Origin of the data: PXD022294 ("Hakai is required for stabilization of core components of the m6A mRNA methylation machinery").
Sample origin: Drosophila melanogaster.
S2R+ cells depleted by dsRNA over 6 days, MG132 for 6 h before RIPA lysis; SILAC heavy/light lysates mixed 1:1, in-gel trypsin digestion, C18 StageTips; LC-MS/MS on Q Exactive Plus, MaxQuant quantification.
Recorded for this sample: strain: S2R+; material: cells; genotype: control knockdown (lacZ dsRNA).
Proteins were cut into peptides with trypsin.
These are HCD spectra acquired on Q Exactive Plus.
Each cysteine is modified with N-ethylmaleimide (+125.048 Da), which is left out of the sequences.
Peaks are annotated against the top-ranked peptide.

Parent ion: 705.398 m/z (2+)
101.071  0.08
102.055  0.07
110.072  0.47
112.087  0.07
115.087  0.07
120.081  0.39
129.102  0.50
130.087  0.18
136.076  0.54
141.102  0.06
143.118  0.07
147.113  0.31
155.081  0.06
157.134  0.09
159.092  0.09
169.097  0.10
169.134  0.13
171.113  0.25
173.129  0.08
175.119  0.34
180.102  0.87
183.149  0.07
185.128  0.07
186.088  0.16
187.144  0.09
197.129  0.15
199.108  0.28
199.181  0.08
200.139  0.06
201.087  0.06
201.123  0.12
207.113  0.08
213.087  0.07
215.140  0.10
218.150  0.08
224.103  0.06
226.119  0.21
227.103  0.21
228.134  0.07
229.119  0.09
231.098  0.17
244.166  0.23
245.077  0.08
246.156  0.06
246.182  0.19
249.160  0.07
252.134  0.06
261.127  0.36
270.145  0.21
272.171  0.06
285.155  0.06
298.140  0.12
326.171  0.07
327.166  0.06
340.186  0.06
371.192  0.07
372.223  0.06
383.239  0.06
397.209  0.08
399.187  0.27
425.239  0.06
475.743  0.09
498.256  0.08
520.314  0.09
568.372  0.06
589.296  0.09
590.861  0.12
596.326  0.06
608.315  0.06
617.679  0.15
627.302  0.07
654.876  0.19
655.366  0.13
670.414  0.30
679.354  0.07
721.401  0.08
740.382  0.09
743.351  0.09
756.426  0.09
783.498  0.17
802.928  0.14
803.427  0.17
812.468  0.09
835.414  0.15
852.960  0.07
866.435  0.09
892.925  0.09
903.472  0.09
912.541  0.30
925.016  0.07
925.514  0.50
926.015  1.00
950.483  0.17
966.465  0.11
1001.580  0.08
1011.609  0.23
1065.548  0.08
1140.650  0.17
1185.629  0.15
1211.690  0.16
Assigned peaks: [(147.113, "y1"), (246.182, "y2"), (670.414, "y6"), (783.498, "y7"), (912.541, "y8"), (1011.609, "y9"), (1140.650, "y10"), (1211.690, "y11"), (654.876, "y12²⁺"), (199.108, "b2"), (270.145, "b3"), (399.187, "b4"), (498.256, "b5"), (627.302, "b6"), (740.382, "b7"), (1065.548, "b10"), (129.102, "y1-H2O"), (130.087, "y1-NH3"), (252.134, "b3-H2O"), (171.113, "a2"), (371.192, "a4"), (298.140, "int PAE"), (326.171, "int PEV"), (340.186, "int ELP"), (397.209, "int PAEV"), (425.239, "int PEVV"), (102.055, "immonium E")]
First choice: TPAEVELPEVVVK (firm)
Chemical formula: C64H108N14O21; Calculated mass: 1408.7813 Da; Intensity explained: 30%; Backbone bonds with an ion: 10 of 12; Protein match: Enhancer of polycomb-like protein (E(Pc), A0A0B4KFP2); Position in protein: 1253-1265; Observed mass: 1408.781 Da; Order not shown by the fragments: P8-V10